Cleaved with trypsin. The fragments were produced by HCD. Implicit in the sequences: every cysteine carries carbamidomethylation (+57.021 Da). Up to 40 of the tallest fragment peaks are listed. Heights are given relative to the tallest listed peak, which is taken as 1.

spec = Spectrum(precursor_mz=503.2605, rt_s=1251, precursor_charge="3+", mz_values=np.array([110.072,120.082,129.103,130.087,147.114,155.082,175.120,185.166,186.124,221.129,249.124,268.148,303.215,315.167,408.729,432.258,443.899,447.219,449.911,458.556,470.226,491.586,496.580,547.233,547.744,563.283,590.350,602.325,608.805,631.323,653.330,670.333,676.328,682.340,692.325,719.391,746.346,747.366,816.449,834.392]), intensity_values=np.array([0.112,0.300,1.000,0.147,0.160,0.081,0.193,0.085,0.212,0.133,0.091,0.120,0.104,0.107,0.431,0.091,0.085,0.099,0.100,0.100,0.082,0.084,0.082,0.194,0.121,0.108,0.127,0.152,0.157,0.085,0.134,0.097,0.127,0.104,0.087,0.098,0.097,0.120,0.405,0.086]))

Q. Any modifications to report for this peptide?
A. No reportable modification.

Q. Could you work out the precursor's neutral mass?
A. The calculation (m/z − 1.00728) × 3 returns 1506.760 Da.

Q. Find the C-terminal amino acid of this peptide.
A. It is lysine (K).

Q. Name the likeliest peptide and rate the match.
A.
#1 GKETFEPEDKTVK (99%)

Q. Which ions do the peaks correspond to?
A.
* 129.103 = y1-H2O
* 408.729 = y7++
* 816.449 = y7
* 120.082 = imm(F)
* 186.124 = b2
* 147.114 = y1
* 130.087 = y1-NH3
* 590.350 = y5
* 563.283 = b5
* 315.167 = b3
* 719.391 = y6
* 692.325 = b6
* 470.226 = PEDK internal

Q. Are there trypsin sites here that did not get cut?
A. The enzyme failed to cut after K2 and K10, giving a count of 2.

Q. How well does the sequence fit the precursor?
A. The error is +2.0 ppm, given a calculated m/z of 503.2595.